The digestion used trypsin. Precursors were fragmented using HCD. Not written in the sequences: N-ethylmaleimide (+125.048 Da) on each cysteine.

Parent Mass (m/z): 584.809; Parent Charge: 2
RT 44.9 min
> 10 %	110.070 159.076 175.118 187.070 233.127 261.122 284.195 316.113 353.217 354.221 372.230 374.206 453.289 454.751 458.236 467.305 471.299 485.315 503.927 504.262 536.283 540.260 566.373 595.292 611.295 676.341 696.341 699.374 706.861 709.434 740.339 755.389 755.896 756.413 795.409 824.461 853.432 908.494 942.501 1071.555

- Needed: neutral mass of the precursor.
  Taking the proton mass 1.00728 off the m/z and then multiplying by 2 gives 1167.603 Da.

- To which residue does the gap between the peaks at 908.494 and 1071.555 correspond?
  The residue matching the gap of 163.061 is tyrosine (Y), residue mass 163.063.

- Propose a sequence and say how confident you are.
  * PYLVTHPADR (very strong, 99%)

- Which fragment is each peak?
  110.070,imm H
159.076,int(AD-CO)
175.118,y1
187.070,int(AD)
233.127,a2
261.122,b2
374.206,b3
454.751,y8 2+
458.236,y4
536.283,y9 2+
595.292,y5
696.341,y6
795.409,y7
908.494,y8
1071.555,y9

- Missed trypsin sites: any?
  Zero missed sites.

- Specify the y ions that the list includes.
  y1, y4, y5, y6, y7, y8 and y9.

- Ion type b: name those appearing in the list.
  b2 and b3.

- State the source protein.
  Acetyl-CoA hydrolase (AAT19DRAFT_13797, A0A2T0A9S8, Rhodotorula toruloides), residues 216 to 225; it is shared, with other genes numbering 3.